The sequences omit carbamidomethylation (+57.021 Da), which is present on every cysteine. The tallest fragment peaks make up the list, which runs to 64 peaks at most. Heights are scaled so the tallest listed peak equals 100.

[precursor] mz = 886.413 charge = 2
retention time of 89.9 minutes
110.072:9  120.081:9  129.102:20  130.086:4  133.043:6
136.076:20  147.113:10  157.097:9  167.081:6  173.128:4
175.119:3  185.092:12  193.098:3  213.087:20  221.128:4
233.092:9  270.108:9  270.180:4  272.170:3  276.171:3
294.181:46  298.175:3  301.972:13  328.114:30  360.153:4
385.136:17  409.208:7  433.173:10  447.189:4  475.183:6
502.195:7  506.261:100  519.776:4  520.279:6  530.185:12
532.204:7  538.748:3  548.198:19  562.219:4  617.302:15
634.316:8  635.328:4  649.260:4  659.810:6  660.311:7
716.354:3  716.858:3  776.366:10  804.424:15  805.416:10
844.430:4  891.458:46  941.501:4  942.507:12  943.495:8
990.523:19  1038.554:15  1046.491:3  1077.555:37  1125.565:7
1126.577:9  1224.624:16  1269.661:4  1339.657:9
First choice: YGPDDFSVSGLQPDFK
Probability: 0.99
Modified residues: none | Intensity explained: 70% | Backbone bonds with an ion: 12 of 15 | Precursor neutral mass: 1770.811 Da
Ions assigned: imm(F) at 120.08; y1-H2O at 129.10; y1-NH3 at 130.09; imm(Y) at 136.08; y1 at 147.11; int PD-CO at 185.09; a2 at 193.10; int PD at 213.09; int GPD at 270.11; y2-H2O at 276.17; y2 at 294.18; int PDD at 328.11; int PDF at 360.15; int GPDD at 385.14; y3 at 409.21; b4 at 433.17; int PDDF at 475.18; y4 at 506.26; b5-H2O at 530.19; b5 at 548.20; y5 at 634.32; y14++ at 776.37; y7 at 804.42; y8 at 891.46; y9 at 990.52; y10 at 1077.56; y11 at 1224.62; y12 at 1339.66

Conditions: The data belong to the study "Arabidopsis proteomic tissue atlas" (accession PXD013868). Sample from Arabidopsis thaliana. Conditions of this sample: strain: Columbia-0; genotype: wild type. The digestion used trypsin. The spectra come from Q Exactive HF, and fragmentation was by HCD.